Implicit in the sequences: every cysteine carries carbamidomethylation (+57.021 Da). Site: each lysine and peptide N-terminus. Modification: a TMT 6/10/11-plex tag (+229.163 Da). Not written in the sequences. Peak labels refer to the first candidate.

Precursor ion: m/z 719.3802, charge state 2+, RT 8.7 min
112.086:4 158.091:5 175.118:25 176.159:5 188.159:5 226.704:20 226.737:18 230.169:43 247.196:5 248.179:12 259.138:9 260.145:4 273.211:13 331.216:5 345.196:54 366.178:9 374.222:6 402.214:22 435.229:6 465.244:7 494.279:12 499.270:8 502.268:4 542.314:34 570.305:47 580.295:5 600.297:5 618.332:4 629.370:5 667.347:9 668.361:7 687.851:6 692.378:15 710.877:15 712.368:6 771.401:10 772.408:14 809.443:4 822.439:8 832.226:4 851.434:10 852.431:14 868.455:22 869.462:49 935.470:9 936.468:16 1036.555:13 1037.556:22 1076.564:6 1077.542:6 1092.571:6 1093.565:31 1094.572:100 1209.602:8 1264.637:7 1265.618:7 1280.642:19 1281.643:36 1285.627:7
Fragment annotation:
- y1 +R, 175.118
- y8, 771.401
- y9 +P, 868.455
- y11 +PA, 1036.555
- y12 +G, 1093.565
- b1 +D, 345.196
- b2 +G, 402.214
- b3 +P, 499.270
- b4 +A, 570.305
- b5 +P, 667.347
- b8 +PGN, 935.470
- y1-NH3, 158.091
- y2-NH3, 259.138
- y6-NH3, 600.297
- y9-NH3, 851.434
- a2, 374.222
- a4, 542.314
- p-NH3²⁺, 710.877
- PPGN internal, 366.178
- PPGNV internal, 465.244
- imm R-NH3, 112.086
- cleaved tag, 230.169
- y2-NH3 M+1, 260.145
- b5 M+1, 668.361
Putative peptide: DGPAPPGNVGATR
How sure: 99%
Alternative assignments: none close
Modified residues: only the fixed ones | Chemical formula: C58[13C]4H101N18[15N]O20 | Calculated mass: 1436.7575 Da | Mass error: -8.1 ppm | Explained intensity: 46% | Bond coverage: 7 of 12 | Residues the ladder does not order: P6-N8, V9-T12

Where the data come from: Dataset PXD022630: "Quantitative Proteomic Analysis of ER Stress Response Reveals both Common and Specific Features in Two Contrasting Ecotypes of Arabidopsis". Species: Arabidopsis thaliana. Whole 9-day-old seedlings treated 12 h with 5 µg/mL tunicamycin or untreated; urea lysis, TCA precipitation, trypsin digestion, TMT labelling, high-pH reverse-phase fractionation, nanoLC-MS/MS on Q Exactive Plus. Recorded for this sample: material: whole seedlings. The peptides result from digestion with trypsin. Precursors were fragmented using HCD.